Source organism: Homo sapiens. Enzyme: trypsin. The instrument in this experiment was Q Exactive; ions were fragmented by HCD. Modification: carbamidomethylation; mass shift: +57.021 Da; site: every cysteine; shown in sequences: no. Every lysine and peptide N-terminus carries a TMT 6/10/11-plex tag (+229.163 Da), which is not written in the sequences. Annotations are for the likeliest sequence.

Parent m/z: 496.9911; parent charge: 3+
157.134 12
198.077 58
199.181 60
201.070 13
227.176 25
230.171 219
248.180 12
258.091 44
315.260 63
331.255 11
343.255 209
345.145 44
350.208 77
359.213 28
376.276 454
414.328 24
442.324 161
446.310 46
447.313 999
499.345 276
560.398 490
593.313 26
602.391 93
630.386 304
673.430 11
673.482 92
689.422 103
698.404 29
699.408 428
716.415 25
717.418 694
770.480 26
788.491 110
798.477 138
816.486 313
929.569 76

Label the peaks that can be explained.
y1+ +K = 376.276 | y2+ +A = 447.313 | y3+ +L = 560.398 | y4+ +L = 673.482 | b1+ +L = 343.255 | b2+ +V = 442.324 | b3+ +G = 499.345 | b4+ +M = 630.386 | b5+ +S = 717.418 | b6+ +V = 816.486 | b7+ +L = 929.569 | b5-H2O+ = 699.408 | b6-H2O+ = 798.477 | a1+ = 315.260 | a2+ = 414.328 | a4+ = 602.391 | a5+ = 689.422 | a6+ = 788.491 | LL-CO internal = 199.181 | LL internal = 227.176 | tag ion = 230.171

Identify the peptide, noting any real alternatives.
LVGMSVLLAK
Match confidence: high, 99%
Competing matches: none

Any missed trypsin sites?
No missed sites.